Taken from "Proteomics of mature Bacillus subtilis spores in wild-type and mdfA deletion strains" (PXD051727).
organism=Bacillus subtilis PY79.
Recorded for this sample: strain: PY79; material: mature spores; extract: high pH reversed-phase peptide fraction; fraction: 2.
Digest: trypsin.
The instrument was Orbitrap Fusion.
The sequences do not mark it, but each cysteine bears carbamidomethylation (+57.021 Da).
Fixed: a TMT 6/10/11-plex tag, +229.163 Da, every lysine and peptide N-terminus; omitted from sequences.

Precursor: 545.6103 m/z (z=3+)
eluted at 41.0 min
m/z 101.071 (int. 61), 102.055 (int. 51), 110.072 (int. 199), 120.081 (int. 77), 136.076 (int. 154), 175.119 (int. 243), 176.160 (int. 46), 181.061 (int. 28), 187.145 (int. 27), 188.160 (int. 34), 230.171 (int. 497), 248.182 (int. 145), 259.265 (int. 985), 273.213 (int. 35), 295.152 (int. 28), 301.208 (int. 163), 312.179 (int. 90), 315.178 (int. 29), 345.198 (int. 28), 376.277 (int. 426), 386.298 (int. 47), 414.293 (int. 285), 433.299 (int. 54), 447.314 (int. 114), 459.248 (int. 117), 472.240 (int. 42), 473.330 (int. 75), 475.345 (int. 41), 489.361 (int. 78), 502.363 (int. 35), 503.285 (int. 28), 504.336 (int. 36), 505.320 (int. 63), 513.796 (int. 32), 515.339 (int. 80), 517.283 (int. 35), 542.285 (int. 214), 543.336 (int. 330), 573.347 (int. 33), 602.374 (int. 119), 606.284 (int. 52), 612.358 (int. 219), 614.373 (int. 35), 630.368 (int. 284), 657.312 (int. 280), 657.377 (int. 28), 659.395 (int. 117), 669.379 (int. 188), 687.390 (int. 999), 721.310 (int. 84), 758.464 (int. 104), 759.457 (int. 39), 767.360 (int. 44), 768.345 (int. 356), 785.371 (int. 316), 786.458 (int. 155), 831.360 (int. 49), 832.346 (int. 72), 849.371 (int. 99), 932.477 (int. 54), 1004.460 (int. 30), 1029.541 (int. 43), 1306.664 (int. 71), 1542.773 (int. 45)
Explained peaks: 175.12 -> y(1) +R, 312.18 -> y(2) +H, 459.25 -> y(3) +F, 606.28 -> y(4) +M[+15.9949], 721.31 -> y(5) +D, 849.37 -> y(6) +Q, 301.21 -> b(1) +A, 414.29 -> b(2) +L, 543.34 -> b(3) +E, 630.37 -> b(4) +S, 687.39 -> b(5) +G, 786.46 -> b(6) +V, 1029.54 -> b(8) +QD, 295.15 -> y(2)-NH3, 542.29 -> y(4)-CH4SO, 657.31 -> y(5)-CH4SO, 785.37 -> y(6)-CH4SO, 831.36 -> y(6)-H2O, 832.35 -> y(6)-NH3, 612.36 -> b(4)-H2O, 669.38 -> b(5)-H2O, 273.21 -> a(1), 386.30 -> a(2), 515.34 -> a(3), 602.37 -> a(4), 659.40 -> a(5), 758.46 -> a(6), 101.07 -> Imm-Q, 102.06 -> Imm-E, 110.07 -> Imm-H, 120.08 -> Imm-F, 230.17 -> tag ion
Plausible peptides:
1) ALESGVQDM[+15.9949]FHR: 0.99
Elemental formula: C67[13C]4H112N19[15N]O22S
Precursor mass error: +0.3 ppm
Bonds covered: 11 of 11
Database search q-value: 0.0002
Protein match: ComE operon protein 4 (comER, P39696)
Position in protein: 240-251
Taxon: Bacillus subtilis
Measured neutral mass: 1633.809 Da
Residues whose order the peaks leave open: none